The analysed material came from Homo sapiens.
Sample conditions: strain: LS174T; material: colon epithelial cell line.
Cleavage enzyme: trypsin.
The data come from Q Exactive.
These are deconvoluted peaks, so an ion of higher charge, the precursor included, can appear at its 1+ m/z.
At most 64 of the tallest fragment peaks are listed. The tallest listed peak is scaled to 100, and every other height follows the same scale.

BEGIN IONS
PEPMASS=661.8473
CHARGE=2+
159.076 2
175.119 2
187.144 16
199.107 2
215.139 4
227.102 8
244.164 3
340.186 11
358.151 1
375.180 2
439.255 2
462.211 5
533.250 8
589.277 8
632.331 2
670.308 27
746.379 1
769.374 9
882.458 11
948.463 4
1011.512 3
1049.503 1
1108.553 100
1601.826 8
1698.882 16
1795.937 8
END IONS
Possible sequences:
  TIPELVHASPCR | 0.99
Modifications: none; Formula: C57H95N17O17S; Monoisotopic mass: 1321.6813 Da; Explained intensity: 80%; From protein: Serine/threonine-protein kinase/endoribonuclease IRE2 (ERN2, Q76MJ5); Position in protein: 107-118; Termini: one end was not made by the enzyme; Order not fixed by the main ion series: T1-I2, P10-C11
Annotated peaks: 159.076 (internal-AS); 175.119 (y1); 187.144 (a2); 199.107 (internal-PE-CO); 215.139 (b2); 227.102 (internal-PE); 340.186 (internal-IPE); 358.151 (y3-NH3); 375.180 (y3); 439.255 (internal-PELV); 462.211 (y4); 533.250 (y5); 670.308 (y6); 769.374 (y7); 882.458 (y8); 1011.512 (y9); 1108.553 (y10)